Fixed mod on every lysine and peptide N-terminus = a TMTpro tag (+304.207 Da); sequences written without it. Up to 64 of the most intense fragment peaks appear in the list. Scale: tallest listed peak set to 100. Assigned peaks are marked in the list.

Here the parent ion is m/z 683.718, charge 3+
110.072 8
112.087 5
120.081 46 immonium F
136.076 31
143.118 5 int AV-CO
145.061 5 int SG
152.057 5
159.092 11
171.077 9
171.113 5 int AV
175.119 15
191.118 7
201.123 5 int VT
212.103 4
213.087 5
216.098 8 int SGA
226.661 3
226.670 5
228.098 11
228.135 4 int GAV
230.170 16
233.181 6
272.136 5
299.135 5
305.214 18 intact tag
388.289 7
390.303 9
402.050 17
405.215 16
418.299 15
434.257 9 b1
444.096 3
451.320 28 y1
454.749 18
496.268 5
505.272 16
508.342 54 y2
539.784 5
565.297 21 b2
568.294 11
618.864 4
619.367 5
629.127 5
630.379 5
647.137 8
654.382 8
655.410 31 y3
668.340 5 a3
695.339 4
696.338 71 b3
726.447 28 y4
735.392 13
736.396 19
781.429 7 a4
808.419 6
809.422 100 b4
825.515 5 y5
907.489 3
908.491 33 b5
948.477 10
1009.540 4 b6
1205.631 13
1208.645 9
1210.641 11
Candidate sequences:
1) EMMLVTSGAVAFGK 99%
Modifications: only the fixed ones
Chemical formula: C79[13C]14H155N17[15N]4O25S2
Theoretical neutral mass: 2048.1296 Da
Matched intensity: 55%
Cleavages seen: 11 of 13
Organism: Homo sapiens
Observed mass: 2048.132 Da
Order not shown by the fragments: S7-A9

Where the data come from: The sample derives from Homo sapiens. Digestion protease: trypsin. These are HCD spectra acquired on Orbitrap Exploris 480.